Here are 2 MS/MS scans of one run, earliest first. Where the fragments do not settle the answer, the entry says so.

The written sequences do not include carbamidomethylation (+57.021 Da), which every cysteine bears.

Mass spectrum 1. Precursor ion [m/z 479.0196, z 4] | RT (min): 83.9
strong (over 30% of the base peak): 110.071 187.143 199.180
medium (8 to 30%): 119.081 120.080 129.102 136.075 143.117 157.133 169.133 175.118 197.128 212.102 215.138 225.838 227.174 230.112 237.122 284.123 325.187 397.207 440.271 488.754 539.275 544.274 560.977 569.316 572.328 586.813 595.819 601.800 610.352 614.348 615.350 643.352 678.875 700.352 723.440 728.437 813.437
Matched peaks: none
Proposed peptides: unassigned
Observed mass: 1912.049 Da

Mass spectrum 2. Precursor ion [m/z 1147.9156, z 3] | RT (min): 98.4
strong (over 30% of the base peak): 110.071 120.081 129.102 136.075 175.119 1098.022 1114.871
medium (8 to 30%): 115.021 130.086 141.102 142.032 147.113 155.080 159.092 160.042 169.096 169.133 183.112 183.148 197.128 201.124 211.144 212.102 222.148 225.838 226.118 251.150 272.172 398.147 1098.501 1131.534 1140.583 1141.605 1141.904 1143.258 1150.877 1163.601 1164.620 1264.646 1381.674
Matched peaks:
175.119  y1 +R
1163.601  y11
1264.646  y12 +T
398.147  b3 +EMH
1141.605  p-18^3
1141.904  p-17^3
110.071  imm(H)
136.075  imm(Y)
Proposed peptides:
1. EMHLAEQVTNNLKELAQQVTPGDIVSTYGVR as its M+1 isotope [tentative]
Observed mass: 3440.725 Da (M+1 peak)

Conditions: The sample was obtained from Homo sapiens. Sample conditions: strain: Expi293F; material: purified recombinant PBAF complex bound to acetylated nucleosome; treatment: DSS cross-linking with ADP-BeF3. The sample was digested using trypsin. The instrument was Q Exactive, and the fragmentation method was HCD.